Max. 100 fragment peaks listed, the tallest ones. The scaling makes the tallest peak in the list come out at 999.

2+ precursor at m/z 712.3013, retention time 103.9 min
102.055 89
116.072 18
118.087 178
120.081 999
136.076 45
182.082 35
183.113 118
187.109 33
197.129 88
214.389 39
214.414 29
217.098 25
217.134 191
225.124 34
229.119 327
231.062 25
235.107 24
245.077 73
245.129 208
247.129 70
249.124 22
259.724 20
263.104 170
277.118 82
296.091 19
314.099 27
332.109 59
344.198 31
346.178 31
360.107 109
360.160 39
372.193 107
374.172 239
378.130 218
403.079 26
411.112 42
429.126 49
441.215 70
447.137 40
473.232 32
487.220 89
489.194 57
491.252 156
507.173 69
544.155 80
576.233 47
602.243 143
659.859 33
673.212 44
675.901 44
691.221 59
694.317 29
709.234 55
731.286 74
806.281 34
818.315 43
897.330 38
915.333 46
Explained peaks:
ion	m/z
y1 +V	118.087
y2 +E	247.129
y4 +PF	491.252
b2 +[-17.0265]-QL	225.124
b3 +F	372.193
b4 +D	487.220
b5 +D	602.243
b6 +E	731.286
b7 +S	818.315
y2-H2O	229.119
b8-H2O	915.333
a2	197.129
a3	344.198
internal-PF-CO	217.134
internal-DD	231.062
internal-FD-CO	235.107
internal-DE	245.077
internal-PF	245.129
internal-FE-CO	249.124
internal-FD	263.104
internal-FE	277.118
internal-DES-H2O	314.099
internal-DES	332.109
internal-DDE	360.107
internal-PFE	374.172
internal-FDD	378.130
internal-DDES	447.137
internal-FDDE	507.173
imm. E	102.055
imm. F	120.081
Ranked matches:
  [-17.0265]-QLFDDESDPFEV | 99%
PTMs: cyclisation to pyroglutamate on the N-terminus; Chemical formula: C64H86N12O25; Explained intensity: 77%; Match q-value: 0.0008; Species: Homo sapiens; Neutral mass: 1422.588 Da; Order not fixed by the main ion series: Q1-L2, P9-F10

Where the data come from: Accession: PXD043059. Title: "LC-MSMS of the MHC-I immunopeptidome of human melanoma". The sample was prepared from Homo sapiens. Protease treatment was omitted before the peptides were measured. These spectra were measured on orbitrap.